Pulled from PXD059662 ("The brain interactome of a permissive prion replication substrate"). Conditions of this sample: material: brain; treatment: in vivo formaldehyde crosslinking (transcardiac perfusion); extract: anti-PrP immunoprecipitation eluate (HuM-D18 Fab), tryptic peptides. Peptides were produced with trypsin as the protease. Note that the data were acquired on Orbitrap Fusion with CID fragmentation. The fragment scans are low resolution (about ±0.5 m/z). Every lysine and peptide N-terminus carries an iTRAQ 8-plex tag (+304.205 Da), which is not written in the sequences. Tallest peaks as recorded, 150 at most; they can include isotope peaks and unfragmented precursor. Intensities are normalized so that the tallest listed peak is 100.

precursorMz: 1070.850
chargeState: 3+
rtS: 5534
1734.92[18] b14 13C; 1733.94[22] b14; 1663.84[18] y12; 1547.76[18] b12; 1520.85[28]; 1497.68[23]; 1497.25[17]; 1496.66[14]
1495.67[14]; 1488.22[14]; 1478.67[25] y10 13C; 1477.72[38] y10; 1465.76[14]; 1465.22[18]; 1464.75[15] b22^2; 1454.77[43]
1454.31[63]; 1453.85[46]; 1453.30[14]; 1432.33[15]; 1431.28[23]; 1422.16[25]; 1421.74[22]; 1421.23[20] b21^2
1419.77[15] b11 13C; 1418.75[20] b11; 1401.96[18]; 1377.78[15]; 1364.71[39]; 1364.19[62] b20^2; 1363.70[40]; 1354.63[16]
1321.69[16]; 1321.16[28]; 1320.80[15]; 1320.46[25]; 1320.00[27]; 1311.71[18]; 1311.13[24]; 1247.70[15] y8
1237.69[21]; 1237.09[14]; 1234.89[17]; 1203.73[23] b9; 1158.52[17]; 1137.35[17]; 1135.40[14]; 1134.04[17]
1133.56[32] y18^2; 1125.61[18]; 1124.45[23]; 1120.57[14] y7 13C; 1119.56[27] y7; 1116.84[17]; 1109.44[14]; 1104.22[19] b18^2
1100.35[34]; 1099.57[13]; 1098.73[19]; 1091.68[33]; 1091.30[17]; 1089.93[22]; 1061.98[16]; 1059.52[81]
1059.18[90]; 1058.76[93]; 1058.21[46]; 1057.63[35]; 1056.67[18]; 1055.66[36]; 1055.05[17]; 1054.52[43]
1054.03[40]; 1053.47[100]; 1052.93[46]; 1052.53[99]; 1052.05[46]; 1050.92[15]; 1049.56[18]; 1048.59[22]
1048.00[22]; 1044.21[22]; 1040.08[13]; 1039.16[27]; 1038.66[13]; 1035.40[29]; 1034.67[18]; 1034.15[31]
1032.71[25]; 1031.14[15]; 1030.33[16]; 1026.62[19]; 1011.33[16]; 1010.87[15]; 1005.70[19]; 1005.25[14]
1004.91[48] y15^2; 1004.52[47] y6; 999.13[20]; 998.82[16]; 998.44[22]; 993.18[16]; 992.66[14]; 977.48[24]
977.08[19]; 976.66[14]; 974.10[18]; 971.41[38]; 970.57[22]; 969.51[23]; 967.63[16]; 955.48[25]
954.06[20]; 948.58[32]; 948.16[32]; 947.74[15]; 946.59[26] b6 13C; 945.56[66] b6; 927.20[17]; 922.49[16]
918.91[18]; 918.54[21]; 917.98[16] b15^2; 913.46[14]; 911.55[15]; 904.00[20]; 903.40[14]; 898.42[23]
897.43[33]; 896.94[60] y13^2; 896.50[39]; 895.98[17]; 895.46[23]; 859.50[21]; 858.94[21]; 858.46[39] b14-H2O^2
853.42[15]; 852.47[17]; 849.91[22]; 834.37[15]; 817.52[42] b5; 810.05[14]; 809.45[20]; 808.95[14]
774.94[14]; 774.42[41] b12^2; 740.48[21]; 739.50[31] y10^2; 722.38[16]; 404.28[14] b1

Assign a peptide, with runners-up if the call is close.
#1 VDNALQSGNSQESVTEQDSKDSTY, 0.99

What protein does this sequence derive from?
Anti-lox-1 15C4 light chain (A0A097PUG4), residues 174 to 197; the same sequence is also encoded elsewhere (other genes: 1).

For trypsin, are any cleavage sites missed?
1 in total, after K20.

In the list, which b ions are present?
b1, b5, b6, b9, b11, b12, b14, b15, b18, b20, b21 and b22.